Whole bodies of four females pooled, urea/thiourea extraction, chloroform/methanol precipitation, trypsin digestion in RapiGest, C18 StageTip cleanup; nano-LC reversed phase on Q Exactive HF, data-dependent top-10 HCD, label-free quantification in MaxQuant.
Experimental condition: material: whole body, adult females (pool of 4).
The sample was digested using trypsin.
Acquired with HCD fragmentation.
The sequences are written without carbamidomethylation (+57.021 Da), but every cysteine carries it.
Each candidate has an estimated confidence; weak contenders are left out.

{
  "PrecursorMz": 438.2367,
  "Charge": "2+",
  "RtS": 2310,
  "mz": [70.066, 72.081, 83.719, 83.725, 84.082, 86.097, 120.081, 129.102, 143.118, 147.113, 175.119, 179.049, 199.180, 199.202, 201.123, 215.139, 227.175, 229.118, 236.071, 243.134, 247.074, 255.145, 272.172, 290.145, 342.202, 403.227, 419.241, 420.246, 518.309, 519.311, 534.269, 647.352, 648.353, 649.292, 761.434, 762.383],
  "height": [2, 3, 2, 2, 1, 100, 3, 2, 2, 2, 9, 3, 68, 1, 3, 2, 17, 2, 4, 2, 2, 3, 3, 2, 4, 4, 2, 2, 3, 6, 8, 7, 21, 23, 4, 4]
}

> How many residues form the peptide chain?
7 residues in total.

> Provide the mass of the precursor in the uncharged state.
The value is 874.459 Da, the product of (m/z − 1.00728) and 2.

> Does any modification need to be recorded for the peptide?
None to report.

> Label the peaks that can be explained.
86.097 L/I immonium, 199.180 a2, 649.292 y5, 227.175 b2, 175.119 y1, 534.269 y4, 762.383 y6, 403.227 y3, 342.202 b3, 201.123 int. LD-CO, 247.074 int. DM, 229.118 int. LD, 290.145 y2

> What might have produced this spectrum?
LLDMIDR [0.99]

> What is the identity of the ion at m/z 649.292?
The signal at m/z 649.292 corresponds to y5, namely the last 5 residues (DMIDR), charge 1+.

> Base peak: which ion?
It is L/I immonium at m/z 86.097: the immonium ion of leucine or isoleucine.